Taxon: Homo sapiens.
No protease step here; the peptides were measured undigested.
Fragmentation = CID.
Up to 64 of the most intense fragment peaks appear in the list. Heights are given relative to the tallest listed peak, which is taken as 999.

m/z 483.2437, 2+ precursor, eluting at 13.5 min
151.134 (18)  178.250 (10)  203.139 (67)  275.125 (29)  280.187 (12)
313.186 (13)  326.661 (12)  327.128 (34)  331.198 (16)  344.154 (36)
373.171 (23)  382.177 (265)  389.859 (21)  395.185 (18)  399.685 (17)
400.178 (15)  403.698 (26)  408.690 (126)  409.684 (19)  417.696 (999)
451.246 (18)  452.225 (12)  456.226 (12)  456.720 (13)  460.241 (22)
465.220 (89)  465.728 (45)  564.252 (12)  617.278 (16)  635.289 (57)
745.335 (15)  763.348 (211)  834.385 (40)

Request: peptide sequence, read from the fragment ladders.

The neutral mass calculated from the precursor m/z 483.2437 and charge 2+ is 964.473 Da.

b-ion series, N-terminus onward, starting at 1.007 (a proton):
b2 275.125: +274.118 = possibly H + H
b? 564.252: +289.127 = residues not identified by this step
b? 635.289: +71.037 = A
b? 763.348: +128.059 = Q
b? 834.385: +71.037 = A
Difference between MH+ less water and the last b ion: 113.08 = L/I

Sequence with mass gaps: [274.118][289.127]AQAL. Any L could be I.

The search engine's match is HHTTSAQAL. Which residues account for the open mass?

- HH: calculated 274.118, observed 274.118
- TTS: calculated 289.127, observed 289.127
Calculated mass 964.473 Da; observed 964.473 Da.

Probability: 99%
Fragment annotation: y2 (203.139) | b2 (275.125) | y3-H2O (313.186) | y3 (331.198) | b7-H2O²⁺ (373.171) | b7²⁺ (382.177) | b8-H2O²⁺ (408.690) | b8²⁺ (417.696) | b5 (564.252) | b6-H2O (617.278) | b6 (635.289) | b7-H2O (745.335) | b7 (763.348) | b8 (834.385)